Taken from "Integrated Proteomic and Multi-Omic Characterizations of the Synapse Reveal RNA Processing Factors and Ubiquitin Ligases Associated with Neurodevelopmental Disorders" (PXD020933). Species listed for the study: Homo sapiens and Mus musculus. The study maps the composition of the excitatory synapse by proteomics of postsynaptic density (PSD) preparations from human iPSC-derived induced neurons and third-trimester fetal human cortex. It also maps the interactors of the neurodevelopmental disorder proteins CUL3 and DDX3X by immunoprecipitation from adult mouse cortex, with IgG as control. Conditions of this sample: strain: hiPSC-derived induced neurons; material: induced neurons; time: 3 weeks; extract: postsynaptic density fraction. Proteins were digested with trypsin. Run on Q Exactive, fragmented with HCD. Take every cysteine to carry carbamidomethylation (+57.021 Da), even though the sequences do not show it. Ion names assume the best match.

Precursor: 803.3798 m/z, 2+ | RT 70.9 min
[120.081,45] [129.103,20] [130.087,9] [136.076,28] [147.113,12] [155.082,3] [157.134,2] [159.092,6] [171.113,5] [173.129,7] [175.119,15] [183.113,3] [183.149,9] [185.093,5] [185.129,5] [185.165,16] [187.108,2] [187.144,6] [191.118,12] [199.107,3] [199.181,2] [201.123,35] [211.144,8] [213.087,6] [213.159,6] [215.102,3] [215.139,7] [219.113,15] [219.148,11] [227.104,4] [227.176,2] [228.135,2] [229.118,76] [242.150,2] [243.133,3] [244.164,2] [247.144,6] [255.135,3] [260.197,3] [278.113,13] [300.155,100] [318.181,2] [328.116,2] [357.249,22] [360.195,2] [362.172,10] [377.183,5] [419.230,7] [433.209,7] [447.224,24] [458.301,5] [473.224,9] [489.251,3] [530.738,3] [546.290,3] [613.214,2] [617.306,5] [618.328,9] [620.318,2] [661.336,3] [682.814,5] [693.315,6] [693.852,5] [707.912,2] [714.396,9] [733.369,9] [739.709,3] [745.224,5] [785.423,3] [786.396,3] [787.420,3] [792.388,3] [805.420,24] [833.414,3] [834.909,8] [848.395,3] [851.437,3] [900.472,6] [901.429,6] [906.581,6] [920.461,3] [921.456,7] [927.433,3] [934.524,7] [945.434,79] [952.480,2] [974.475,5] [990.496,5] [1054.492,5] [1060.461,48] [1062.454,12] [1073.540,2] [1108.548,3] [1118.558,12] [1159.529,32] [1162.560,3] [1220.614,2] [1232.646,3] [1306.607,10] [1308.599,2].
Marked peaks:
120.081  immonium F
129.103  y1-18
130.087  y1-17
147.113  y1
157.134  LA-28 internal
171.113  TP-28 internal
183.149  PL-28 internal
185.093  DP-28 internal
185.129  LA internal
187.108  VD-28 internal
191.118  AF-28 internal
199.107  TP internal
201.123  a2
211.144  PL internal
213.087  DP internal
215.102  VD internal
219.113  AF internal
219.148  FV-28 internal
229.118  b2
247.144  FV internal
260.197  y2
300.155  b3
318.181  AFV internal
328.116  DPD internal
357.249  y3
362.172  FVD internal
419.230  a4
433.209  AFVD internal
447.224  b4
458.301  y4
473.224  y8^2
530.738  y9^2
546.290  b5
618.328  y5
927.433  y8-18
945.434  y8
1060.461  y9
1159.529  y10
1306.607  y11
Suggested sequence: DLAFVDPDDCTPLK (very strong, 99%)
Formula: C70H108N16O25S | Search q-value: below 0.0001 | Order taken from the database: D1-L2, P7-D9